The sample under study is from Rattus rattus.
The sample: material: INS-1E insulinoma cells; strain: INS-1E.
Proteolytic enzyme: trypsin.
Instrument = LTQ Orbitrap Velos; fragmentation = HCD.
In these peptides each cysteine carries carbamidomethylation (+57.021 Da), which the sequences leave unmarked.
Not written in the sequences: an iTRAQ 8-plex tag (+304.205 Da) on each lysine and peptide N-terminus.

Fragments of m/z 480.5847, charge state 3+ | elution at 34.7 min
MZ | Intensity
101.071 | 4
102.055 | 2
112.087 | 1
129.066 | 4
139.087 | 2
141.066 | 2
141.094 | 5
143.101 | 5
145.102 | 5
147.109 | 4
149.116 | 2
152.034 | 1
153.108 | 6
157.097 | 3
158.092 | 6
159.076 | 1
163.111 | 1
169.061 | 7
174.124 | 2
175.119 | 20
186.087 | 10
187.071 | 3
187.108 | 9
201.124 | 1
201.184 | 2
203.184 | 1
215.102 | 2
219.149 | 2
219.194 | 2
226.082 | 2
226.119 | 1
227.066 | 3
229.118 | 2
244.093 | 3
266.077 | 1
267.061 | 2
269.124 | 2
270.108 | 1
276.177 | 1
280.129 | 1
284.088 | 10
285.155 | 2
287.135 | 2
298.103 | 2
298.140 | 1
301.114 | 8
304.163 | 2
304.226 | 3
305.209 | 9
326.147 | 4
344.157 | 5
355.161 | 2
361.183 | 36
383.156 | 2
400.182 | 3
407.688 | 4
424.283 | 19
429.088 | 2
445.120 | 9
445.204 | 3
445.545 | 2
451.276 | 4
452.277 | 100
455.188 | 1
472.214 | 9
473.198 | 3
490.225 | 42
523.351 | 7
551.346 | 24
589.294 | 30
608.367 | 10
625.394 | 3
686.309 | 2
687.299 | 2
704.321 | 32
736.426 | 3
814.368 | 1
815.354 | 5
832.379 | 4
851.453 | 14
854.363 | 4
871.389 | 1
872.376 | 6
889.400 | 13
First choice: FVGQDVEGER
Probability: 0.99
Modified residues: only the fixed ones; Precursor mass error: -2.5 ppm; Explained intensity: 81%; Bonds covered: 9 of 9; Residues the ladder does not order: none
Ions assigned: Q immonium at 101.071; E immonium at 102.055; R-NH3 immonium at 112.087; internal VG at 157.097; y1-NH3 at 158.092; internal EG-CO at 159.076; internal EG-H2O at 169.061; y1 at 175.119; internal GQ at 186.087; internal EG at 187.071; internal DV-CO at 187.108; internal VE-CO at 201.124; internal DV at 215.102; internal VE at 229.118; internal QD at 244.093; internal VGQ at 285.155; y2-NH3 at 287.135; internal GQD at 301.114; y2 at 304.163; cleaved tag at 305.209; y3-NH3 at 344.157; y3 at 361.183; internal VGQD at 400.182; y7-H2O(2+) at 407.688; a1 at 424.283; y8(2+) at 445.204; b1 at 452.277; y4-H2O at 472.214; y4-NH3 at 473.198; y4 at 490.225; a2 at 523.351; b2 at 551.346; y5 at 589.294; b3 at 608.367; y6-H2O at 686.309; y6-NH3 at 687.299; y6 at 704.321; b4 at 736.426; y7-H2O at 814.368; y7-NH3 at 815.354; y7 at 832.379; b5 at 851.453; y8-H2O at 871.389; y8-NH3 at 872.376; y8 at 889.400